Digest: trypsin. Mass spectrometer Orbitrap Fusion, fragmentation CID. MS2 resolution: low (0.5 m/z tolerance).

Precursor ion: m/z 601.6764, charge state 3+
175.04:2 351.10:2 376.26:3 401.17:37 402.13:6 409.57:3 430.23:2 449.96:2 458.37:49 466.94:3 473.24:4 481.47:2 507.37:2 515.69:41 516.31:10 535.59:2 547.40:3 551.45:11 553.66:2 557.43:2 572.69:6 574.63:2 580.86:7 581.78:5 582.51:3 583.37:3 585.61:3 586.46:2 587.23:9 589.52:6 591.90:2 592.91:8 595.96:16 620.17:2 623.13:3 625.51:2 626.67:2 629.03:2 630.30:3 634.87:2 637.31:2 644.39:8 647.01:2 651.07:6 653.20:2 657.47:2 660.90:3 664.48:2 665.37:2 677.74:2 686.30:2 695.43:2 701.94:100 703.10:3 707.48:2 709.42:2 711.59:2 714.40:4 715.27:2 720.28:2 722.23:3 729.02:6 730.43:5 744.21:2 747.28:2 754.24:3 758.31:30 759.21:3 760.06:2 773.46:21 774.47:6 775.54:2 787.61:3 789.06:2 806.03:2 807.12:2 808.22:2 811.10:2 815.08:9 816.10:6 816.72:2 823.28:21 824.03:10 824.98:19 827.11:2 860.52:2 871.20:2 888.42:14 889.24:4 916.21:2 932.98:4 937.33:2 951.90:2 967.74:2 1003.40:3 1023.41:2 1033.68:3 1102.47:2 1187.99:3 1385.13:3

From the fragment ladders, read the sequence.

The uncharged mass of the precursor at m/z 601.6764 (3+) is 1802.007 Da.

y ladder as read from the C-terminus, with water plus a proton (19.018) as the base:
y1 175.04: +156.02 = R
y3 401.17: +226.13 = a gap that may be E + P, or L/I + L/I (this step gives no order)
y4 516.31: +115.14 = D
y6 773.46: +257.15 = a gap that may be A + W, or C(+57.02) + P, or E + Q, or R + T (this step gives no order)
y7 888.42: +114.96 = D
y8 1003.40: +114.98 = D
y9 1102.47: +99.07 = V
From the last y ion up to MH+: 700.54 = a gap that may be K(+229.16) + N, after taking off the terminal +229.16 (this step gives no order)

From these steps alone: <700.54>VDD<257.15>D<226.13>R.

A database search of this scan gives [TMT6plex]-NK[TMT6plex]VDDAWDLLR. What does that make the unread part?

700.54: [TMT6plex]-NK[TMT6plex], 700.464 by calculation
257.15: AW, 257.116 by calculation
226.13: LL, 226.168 by calculation
Its calculated mass is 1802.009 Da, and the precursor gives 1802.007.

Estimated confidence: firm, 99%
Peak assignments: y1 at 175.04; y3 at 401.17; y3 isotope at 402.13; b4++ at 458.37; b5++ at 515.69; y4 at 516.31; b6++ at 551.45; p-H2O+++ at 595.96; b7++ at 644.39; b8++ at 701.94; y10++ at 730.43; b9++ at 758.31; y6 at 773.46; y6 isotope at 774.47; b10++ at 815.08; y7 at 888.42; y7 isotope at 889.24; y8 at 1003.40; y9 at 1102.47